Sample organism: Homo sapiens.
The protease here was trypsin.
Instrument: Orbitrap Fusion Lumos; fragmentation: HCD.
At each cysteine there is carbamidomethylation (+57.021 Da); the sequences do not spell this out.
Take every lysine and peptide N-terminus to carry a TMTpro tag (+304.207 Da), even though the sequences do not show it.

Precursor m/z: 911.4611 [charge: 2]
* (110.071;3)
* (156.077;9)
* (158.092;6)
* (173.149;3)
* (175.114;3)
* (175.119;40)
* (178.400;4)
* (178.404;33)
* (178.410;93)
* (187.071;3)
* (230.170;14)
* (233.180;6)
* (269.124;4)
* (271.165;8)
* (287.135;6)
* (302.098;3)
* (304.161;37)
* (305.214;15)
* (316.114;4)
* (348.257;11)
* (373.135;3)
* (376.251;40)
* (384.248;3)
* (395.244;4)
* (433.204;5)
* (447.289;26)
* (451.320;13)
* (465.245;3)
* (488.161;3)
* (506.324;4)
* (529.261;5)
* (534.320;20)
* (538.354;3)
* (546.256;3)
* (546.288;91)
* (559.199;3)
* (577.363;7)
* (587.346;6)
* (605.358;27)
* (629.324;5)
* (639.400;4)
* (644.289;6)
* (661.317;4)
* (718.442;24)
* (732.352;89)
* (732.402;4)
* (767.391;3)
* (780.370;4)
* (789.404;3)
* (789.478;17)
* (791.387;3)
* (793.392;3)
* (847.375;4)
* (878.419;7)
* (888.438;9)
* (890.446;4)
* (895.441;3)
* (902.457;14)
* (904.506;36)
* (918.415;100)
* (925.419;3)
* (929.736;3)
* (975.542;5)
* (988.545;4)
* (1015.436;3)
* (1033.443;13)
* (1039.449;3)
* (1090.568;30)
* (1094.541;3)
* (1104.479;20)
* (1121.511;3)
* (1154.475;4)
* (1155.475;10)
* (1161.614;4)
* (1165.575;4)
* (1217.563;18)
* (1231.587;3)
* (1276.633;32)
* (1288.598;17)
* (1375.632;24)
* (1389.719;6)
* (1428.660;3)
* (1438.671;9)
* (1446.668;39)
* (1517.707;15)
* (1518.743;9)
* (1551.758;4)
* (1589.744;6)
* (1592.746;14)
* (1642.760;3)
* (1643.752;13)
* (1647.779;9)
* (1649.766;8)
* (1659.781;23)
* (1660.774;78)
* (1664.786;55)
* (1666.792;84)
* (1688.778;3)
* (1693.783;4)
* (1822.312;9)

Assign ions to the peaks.
y1 (175.119), y2 (304.161), y3 (433.204), y4 (546.288), y5 (661.317), y6 (732.352), y7 (847.375), y8 (918.415), y9 (1033.443), y10 (1104.479), y11 (1217.563), y12 (1288.598), y13 (1375.632), y14 (1446.668), b1 (376.251), b2 (447.289), b3 (534.320), b4 (605.358), b5 (718.442), b6 (789.478), b7 (904.506), b8 (975.542), b9 (1090.568), b10 (1161.614), b11 (1276.633), b12 (1389.719), y1-NH3 (158.092), y2-NH3 (287.135), y4-NH3 (529.261), y5-NH3 (644.289), y9-H2O (1015.436), y14-H2O (1428.660), b4-H2O (587.346), a1 (348.257), a3 (506.324), a4 (577.363), parent-H2O++ (902.457), int AD (187.071), int DAD (302.098), int ADAD (373.135), whole tag (305.214)

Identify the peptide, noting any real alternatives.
{"AASALADADADLEER": 0.99}

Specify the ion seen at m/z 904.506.
What appears at m/z 904.506 is b7, namely the first 7 residues (AASALAD), charge 1+.

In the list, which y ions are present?
y1, y2, y3, y4, y5, y6, y7, y8, y9, y10, y11, y12, y13 and y14.